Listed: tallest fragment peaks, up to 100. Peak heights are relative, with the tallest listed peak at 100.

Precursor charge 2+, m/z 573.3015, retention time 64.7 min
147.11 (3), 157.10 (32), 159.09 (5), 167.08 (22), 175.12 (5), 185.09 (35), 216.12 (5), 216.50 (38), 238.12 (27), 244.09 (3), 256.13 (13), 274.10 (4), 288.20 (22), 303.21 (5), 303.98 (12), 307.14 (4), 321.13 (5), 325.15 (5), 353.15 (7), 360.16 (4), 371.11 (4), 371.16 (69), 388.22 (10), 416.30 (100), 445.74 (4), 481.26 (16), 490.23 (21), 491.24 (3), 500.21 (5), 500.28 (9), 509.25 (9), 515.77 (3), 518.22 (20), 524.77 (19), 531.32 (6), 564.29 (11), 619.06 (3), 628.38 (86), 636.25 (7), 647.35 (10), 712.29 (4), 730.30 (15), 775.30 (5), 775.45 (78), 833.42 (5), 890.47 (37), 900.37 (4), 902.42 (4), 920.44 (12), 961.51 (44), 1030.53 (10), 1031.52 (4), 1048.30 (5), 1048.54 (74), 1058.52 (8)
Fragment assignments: 147.11 y1 | 303.21 y2 | 416.30 y3 | 531.32 y4 | 628.38 y5 | 775.45 y6 | 388.22 y6++ | 890.47 y7 | 445.74 y7++ | 961.51 y8 | 481.26 y8++ | 1048.54 y9 | 524.77 y9++ | 185.09 b2 | 256.13 b3 | 371.16 b4 | 518.22 b5 | 730.30 b7 | 1030.53 y9-H2O | 1031.52 y9-NH3 | 515.77 y9-H2O++ | 167.08 b2-H2O | 238.12 b3-H2O | 353.15 b4-H2O | 712.29 b7-H2O | 491.24 b9-H2O++ | 157.10 a2 | 490.23 a5 | 564.29 parent-H2O++ | 274.10 int(SAD) | 360.16 int(DFP)
Leading candidate: PSADFPDLRK
Assignment confidence: near certain
Mods: none
Formula: C51H80N14O16
Precursor error: +0.7 ppm
Intensity explained: 80%
Cleavages seen: 9 of 9
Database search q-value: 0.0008
Observed mass: 1144.588 Da
Specificity: one end was not made by the enzyme

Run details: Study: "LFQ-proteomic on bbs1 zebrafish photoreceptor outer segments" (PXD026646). The material is from Danio rerio. Sample conditions: material: photoreceptor outer segments (retina); genotype: bbs1 knockout; time: adult, 5 months; extract: sucrose gradient enriched outer segments. Digestion enzyme: trypsin. The measurements used Q Exactive HF as the mass spectrometer and HCD for fragmentation.